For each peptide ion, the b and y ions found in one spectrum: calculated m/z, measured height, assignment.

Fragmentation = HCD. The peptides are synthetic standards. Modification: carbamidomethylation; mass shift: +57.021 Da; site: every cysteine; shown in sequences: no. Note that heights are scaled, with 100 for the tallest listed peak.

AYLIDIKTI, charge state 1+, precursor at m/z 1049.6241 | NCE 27
233.150 3 y2
235.108 22 b2
348.192 59 b3
361.245 38 y3
461.276 16 b4
474.329 20 y4
576.303 100 b5
589.356 14 y5
689.387 33 b6
702.440 8 y6
817.482 11 b7
918.529 50 b8

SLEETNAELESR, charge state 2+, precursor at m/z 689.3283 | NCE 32
175.119 11 y1
201.123 100 b2
262.151 49 y2
330.166 30 b3
391.194 31 y3
459.209 9 b4
460.228 2 y8(2+)
504.278 51 y4
560.256 2 b5
589.270 1 y10(2+)
633.320 52 y5
704.357 54 y6
745.336 3 b7
818.400 63 y7
874.379 1 b8
919.448 87 y8
1048.491 68 y9
1177.533 62 y10

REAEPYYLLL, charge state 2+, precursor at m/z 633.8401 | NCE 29
132.102 3 y1
245.186 24 y2
292.145 2 b5(2+)
358.270 1 y3
373.677 4 b6(2+)
455.209 21 b7(2+)
486.231 6 b4
511.751 13 b8(2+)
521.333 1 y4
568.293 2 b9(2+)
583.283 3 b5
746.347 50 b6
781.449 1 y6
909.410 94 b7
1022.494 100 b8
1135.578 8 b9

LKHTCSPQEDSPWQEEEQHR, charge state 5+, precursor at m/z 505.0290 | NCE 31
127.087 3 b3(3+)
175.119 64 y1
242.186 9 b2
285.143 15 y4(2+)
312.178 52 y2
364.181 6 b6(2+)
412.708 31 b7(2+)
413.523 69 y9(3+)
414.186 38 y6(2+)
440.236 44 y3
476.737 60 b8(2+)
478.215 30 y7(2+)
480.293 6 b4
541.258 48 b9(2+)
569.279 48 y4
571.255 57 y8(2+)
598.772 47 b10(2+)
619.781 100 y9(2+)
640.324 6 b5
642.288 54 b11(2+)
663.297 31 y10(2+)
698.322 45 y5
727.356 27 b6
827.364 69 y6
955.423 59 y7
1141.502 7 y8

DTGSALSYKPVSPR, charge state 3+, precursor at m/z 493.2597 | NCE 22
217.082 16 b2
272.172 1 y2
274.103 1 b3
278.166 2 y5(2+)
342.214 1 y6(2+)
359.204 1 y3
361.135 1 b4
423.745 1 y7(2+)
432.173 1 b5
462.227 1 b9(2+)
467.261 6 y8(2+)
523.803 7 y9(2+)
545.257 1 b6
555.325 6 y5
559.322 8 y10(2+)
602.838 10 y11(2+)
631.349 100 y12(2+)
681.872 1 y13(2+)
683.420 1 y6
795.352 1 b8
846.483 1 y7
923.447 1 b9
933.515 1 y8

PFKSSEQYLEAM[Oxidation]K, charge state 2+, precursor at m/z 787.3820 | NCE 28
147.113 10 y1
245.128 50 b2
294.148 22 y2
365.185 40 y3
373.223 38 b3
460.255 25 b4
494.228 29 y4
547.287 9 b5
605.293 7 b10(2+)
607.312 18 y5
640.812 6 b11(2+)
665.321 100 y11(2+)
676.330 16 b6
714.329 8 b12(2+)
738.856 47 y12(2+)
770.375 20 y6
804.389 12 b7
898.434 16 y7
967.452 14 b8
1027.476 12 y8
1080.536 16 b9
1114.509 35 y9
1201.541 83 y10
1209.579 30 b10
1280.616 14 b11
1329.635 31 y11
1427.651 6 b12
1476.704 5 y12

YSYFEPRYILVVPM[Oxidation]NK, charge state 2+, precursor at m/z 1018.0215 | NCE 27
147.113 2 y1
261.156 8 y2
408.191 2 y3
414.166 1 b3
505.244 79 y4
604.312 14 y5
666.835 4 b10(2+)
673.387 10 y11(2+)
690.277 2 b5
703.381 3 y6
716.369 2 b11(2+)
811.442 2 y13(2+)
816.465 1 y7
892.974 3 y14(2+)
936.490 2 y15(2+)
1092.612 1 y9
1219.578 3 b9
1332.662 5 b10
1345.766 6 y11
1431.731 26 b11
1474.809 1 y12
1530.799 100 b12
1774.887 3 b14

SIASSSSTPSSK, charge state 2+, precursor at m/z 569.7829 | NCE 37
147.113 16 y1
201.123 77 b2
272.160 18 b3
418.230 100 y4
519.277 17 y5
606.309 18 y6
693.341 16 y7
780.373 19 y8
867.405 37 y9
938.443 68 y10

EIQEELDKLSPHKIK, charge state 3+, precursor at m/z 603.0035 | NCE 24
147.113 5 y1
243.134 17 b2
260.197 4 y2
311.705 13 y5(2+)
355.221 6 y6(2+)
371.193 5 b3
388.292 2 y3
411.763 1 y7(2+)
475.811 11 y8(2+)
493.245 1 b8(2+)
500.235 1 b4
525.351 2 y4
533.324 6 y9(2+)
549.787 1 b9(2+)
589.866 17 y10(2+)
593.304 4 b10(2+)
622.404 24 y5
629.278 1 b5
654.388 26 y11(2+)
709.436 9 y6
718.909 58 y12(2+)
742.362 1 b6
782.938 100 y13(2+)
822.520 2 y7
830.949 8 b14(2+)
839.480 3 y14(2+)
857.389 1 b7
950.615 1 y8
985.484 1 b8
1098.568 2 b9
1185.600 1 b10

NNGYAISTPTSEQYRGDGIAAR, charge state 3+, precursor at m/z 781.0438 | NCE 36
175.119 29 y1
229.093 54 b2
286.115 33 b3
487.299 68 y5
553.789 5 y10(2+)
659.347 16 y7
760.876 49 y14(2+)
811.400 16 y15(2+)
854.916 100 y16(2+)
911.458 55 y17(2+)
946.977 70 y18(2+)
1028.508 7 y19(2+)
1057.019 17 y20(2+)
1106.570 5 y10

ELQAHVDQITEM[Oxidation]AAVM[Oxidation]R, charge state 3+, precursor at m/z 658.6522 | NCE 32
175.119 16 y1
243.134 12 b2
246.634 1 y4(2+)
282.152 2 y5(2+)
322.154 21 y2
355.670 10 y6(2+)
371.193 7 b3
397.196 3 b7(2+)
420.191 3 y7(2+)
421.223 36 y3
442.230 3 b4
461.225 18 b8(2+)
470.715 8 y8(2+)
492.260 60 y4
517.767 5 b9(2+)
527.257 8 y9(2+)
563.297 79 y5
568.291 14 b10(2+)
579.289 25 b5
632.812 2 b11(2+)
678.357 20 b6
698.334 2 y12(2+)
706.330 3 b12(2+)
710.332 56 y6
741.848 1 b13(2+)
766.863 3 y13(2+)
777.367 9 b14(2+)
793.384 32 b7
802.382 1 y14(2+)
839.375 38 y7
866.411 1 y15(2+)
921.442 100 b8
940.423 40 y8
1034.526 37 b9
1053.507 5 y9
1135.574 7 b10
1264.617 6 b11
1296.592 2 y11

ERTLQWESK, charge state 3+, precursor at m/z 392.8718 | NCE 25
147.113 20 y1
194.103 2 b3(2+)
234.145 65 y2
250.645 2 b4(2+)
275.137 7 y4(2+)
286.151 5 b2
314.674 5 b5(2+)
339.166 3 y5(2+)
363.187 27 y3
387.199 32 b3
500.283 49 b4
524.283 2 y8(2+)
549.267 100 y4
628.341 30 b5
677.325 11 y5
814.421 2 b6

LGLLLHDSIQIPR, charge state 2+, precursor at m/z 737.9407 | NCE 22
171.113 1 b2
175.119 7 y1
272.172 68 y2
284.197 41 b3
385.256 21 y3
397.281 60 b4
483.262 32 y8(2+)
510.365 43 b5
513.314 15 y4
539.804 37 y9(2+)
596.346 39 y10(2+)
626.398 8 y5
647.424 47 b6
652.888 22 y11(2+)
681.399 18 y12(2+)
713.430 31 y6
762.451 26 b7
828.457 58 y7
849.483 6 b8
962.567 7 b9
965.516 100 y8
1078.600 33 y9
1090.625 15 b10
1191.684 3 y10
1203.710 31 b11

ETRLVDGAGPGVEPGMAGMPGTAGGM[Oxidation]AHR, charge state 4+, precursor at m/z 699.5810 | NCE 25
322.650 3 y6(2+)
358.169 3 y7(2+)
387.199 1 b3
408.693 2 y8(2+)
450.233 1 b9(2+)
485.730 25 y10(2+)
498.759 2 b10(2+)
505.560 23 y16(3+)
527.270 14 b11(2+)
551.250 2 y11(2+)
576.804 7 b12(2+)
579.761 7 y12(2+)
587.272 2 y5
599.351 4 b5
615.279 7 y13(2+)
632.955 8 y20(3+)
641.325 6 b13(2+)
644.293 11 y6
651.962 2 y21(3+)
675.641 2 y22(3+)
680.800 2 y14(2+)
709.310 7 y15(2+)
714.378 9 b6
715.330 6 y7
757.837 100 y16(2+)
771.400 4 b7
783.883 1 b16(2+)
816.378 3 y8
822.358 12 y17(2+)
842.437 20 b8
847.912 2 b18(2+)
871.892 2 y18(2+)
873.400 3 y9
874.402 2 b28(3+)
899.458 36 b9
948.929 4 y20(2+)
970.452 36 y10
977.440 2 y21(2+)
1053.532 18 b11
1152.601 7 b12
1158.514 3 y12
1281.643 16 b13